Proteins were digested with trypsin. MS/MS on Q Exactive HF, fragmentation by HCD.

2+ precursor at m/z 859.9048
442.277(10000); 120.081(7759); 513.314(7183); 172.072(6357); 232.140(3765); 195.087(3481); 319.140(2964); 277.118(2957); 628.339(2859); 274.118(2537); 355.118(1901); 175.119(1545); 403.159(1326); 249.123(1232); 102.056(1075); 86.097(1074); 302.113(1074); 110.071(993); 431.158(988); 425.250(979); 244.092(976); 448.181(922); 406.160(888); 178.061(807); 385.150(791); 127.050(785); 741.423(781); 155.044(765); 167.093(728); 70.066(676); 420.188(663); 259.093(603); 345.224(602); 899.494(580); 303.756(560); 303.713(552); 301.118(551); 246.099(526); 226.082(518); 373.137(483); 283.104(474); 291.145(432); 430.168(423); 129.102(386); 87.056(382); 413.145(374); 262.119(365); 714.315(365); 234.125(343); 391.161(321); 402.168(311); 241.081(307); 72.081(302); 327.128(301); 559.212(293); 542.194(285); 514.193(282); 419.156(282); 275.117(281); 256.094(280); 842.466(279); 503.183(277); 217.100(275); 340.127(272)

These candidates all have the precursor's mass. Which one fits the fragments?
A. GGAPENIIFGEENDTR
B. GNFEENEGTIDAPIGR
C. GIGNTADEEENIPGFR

B, namely GNFEENEGTIDAPIGR.

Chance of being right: 99%
Fragment assignments: 175.119: y1 | 232.140: y2 | 345.224: y3 | 442.277: y4 | 513.314: y5 | 628.339: y6 | 741.423: y7 | 842.466: y8 | 899.494: y9 | 172.072: b2 | 319.140: b3 | 448.181: b4 | 425.250: y4-NH3 | 155.044: b2-NH3 | 302.113: b3-NH3 | 430.168: b4-H2O | 431.158: b4-NH3 | 559.212: b5-H2O | 291.145: a3 | 420.188: a4 | 226.082: internal EN-H2O | 234.125: internal NF-CO | 241.081: internal EE-H2O | 244.092: internal EN | 249.123: internal FE-CO | 259.093: internal EE | 262.119: internal NF | 277.118: internal FE | 373.137: internal EEN | 391.161: internal NFE | 406.160: internal FEE | 70.066: immonium P | 86.097: immonium L/I | 87.056: immonium N | 102.056: immonium E | 120.081: immonium F